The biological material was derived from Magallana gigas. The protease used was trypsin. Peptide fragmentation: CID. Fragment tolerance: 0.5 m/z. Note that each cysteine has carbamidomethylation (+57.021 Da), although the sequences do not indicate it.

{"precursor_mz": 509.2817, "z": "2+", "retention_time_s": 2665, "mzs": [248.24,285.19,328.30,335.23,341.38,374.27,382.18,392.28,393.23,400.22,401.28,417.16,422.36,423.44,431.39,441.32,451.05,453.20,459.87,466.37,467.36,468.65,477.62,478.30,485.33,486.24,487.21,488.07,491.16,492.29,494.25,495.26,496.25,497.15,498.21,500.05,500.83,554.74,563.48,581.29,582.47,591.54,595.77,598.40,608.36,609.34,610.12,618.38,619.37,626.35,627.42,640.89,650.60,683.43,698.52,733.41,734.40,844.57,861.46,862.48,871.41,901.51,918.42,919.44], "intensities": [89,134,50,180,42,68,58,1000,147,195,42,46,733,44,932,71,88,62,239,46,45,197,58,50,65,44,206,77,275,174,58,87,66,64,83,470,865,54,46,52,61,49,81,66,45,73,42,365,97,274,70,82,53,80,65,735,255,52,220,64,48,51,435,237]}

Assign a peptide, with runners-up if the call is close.
VGQDLIGSTK - 0.99

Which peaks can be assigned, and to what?
* 248.24 = y2
* 285.19 = b3
* 335.23 = y3
* 374.27 = y4-H2O
* 382.18 = b4-H2O
* 392.28 = y4
* 393.23 = y4 13C
* 400.22 = b4
* 401.28 = b4 13C
* 422.36 = y8-H2O^2
* 431.39 = y8^2
* 459.87 = y9^2
* 485.33 = a5
* 487.21 = y5-H2O
* 488.07 = y5-H2O 13C
* 495.26 = b5-H2O
* 500.05 = precursor-H2O^2
* 598.40 = a6
* 608.36 = b6-H2O
* 609.34 = b6-NH3
* 618.38 = y6
* 619.37 = y6 13C
* 626.35 = b6
* 627.42 = b6 13C
* 683.43 = b7
* 733.41 = y7
* 734.40 = y7 13C
* 861.46 = y8
* 862.48 = y8 13C
* 871.41 = b9
* 901.51 = y9-NH3
* 918.42 = y9
* 919.44 = y9 13C